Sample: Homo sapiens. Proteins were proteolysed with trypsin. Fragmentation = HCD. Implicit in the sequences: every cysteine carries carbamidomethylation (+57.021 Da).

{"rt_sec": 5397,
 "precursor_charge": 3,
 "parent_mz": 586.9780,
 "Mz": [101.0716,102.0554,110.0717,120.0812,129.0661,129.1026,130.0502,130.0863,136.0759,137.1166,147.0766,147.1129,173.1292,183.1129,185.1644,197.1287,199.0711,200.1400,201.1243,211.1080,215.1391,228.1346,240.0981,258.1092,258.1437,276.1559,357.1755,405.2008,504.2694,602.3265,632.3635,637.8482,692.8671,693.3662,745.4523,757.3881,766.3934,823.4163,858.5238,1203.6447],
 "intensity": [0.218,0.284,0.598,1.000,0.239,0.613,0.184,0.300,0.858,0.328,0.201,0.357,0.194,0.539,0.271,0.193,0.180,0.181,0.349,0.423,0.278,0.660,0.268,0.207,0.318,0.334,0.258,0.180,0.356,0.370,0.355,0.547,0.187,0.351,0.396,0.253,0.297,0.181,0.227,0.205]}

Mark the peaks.
101.0716 Q immonium, 102.0554 E immonium, 129.1026 y1-H2O, 130.0863 y1-NH3, 147.1129 y1, 200.1400 a2, 211.1080 b2-NH3, 228.1346 b2, 240.0981 internal EQ-H2O, 258.1092 internal EQ, 258.1437 y2-H2O, 276.1559 y2, 357.1755 b3, 405.2008 y3, 504.2694 y4, 602.3265 y10^2, 632.3635 y5, 637.8482 y11^2, 692.8671 y12-H2O^2, 693.3662 y12-NH3^2, 745.4523 y6, 757.3881 y13-H2O^2, 766.3934 y13^2, 823.4163 y14^2, 858.5238 y7, 1203.6447 y10

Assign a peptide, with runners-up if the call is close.
LNEQASEEILKVEQ(+0.98)K
Certainty: secure

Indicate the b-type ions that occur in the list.
b2 and b3.

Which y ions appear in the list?
y1, y2, y3, y4, y5, y6, y7, y10, y11, y13 and y14.

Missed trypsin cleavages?
Uncut after K11; total 1.